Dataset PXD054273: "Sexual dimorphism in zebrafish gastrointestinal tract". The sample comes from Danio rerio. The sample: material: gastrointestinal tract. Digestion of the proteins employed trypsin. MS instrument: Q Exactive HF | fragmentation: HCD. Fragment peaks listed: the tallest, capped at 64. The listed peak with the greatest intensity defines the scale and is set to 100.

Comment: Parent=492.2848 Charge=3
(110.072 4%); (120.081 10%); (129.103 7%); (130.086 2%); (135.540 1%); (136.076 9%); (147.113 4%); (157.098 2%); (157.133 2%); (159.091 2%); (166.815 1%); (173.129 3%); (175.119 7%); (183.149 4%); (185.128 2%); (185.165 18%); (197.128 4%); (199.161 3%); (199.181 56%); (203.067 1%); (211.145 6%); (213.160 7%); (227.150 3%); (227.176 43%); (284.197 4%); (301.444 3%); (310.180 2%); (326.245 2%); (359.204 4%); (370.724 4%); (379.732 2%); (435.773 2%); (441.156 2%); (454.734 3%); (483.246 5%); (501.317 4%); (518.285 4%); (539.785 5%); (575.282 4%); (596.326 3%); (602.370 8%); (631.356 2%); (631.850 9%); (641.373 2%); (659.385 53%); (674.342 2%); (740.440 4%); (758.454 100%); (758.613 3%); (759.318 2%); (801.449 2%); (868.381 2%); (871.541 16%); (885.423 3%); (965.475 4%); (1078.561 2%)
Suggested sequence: LVALIGPHVSEPSR [almost certain]
Elemental formula: C66H111N19O19
Calculated mass: 1473.8304 Da
Precursor mass error: +1.5 ppm
Protein: glycogenin glucosyltransferase (gyg1a, Q803Q1)
Residues: 35-48
Protein's organism: Danio rerio
Order not shown by the fragments: L1-V2, P7-H8, S10-E11, P12-S13
What each peak is: 185.17 a2, 631.85 y12++, 213.16 b2, 175.12 y1, 483.25 y9++, 539.79 y10++, 575.28 y5, 110.07 imm. H, 965.48 y9, 359.20 y3, 284.20 b3, 454.73 y8++, 596.33 y11++, 674.34 y6, 1078.56 y10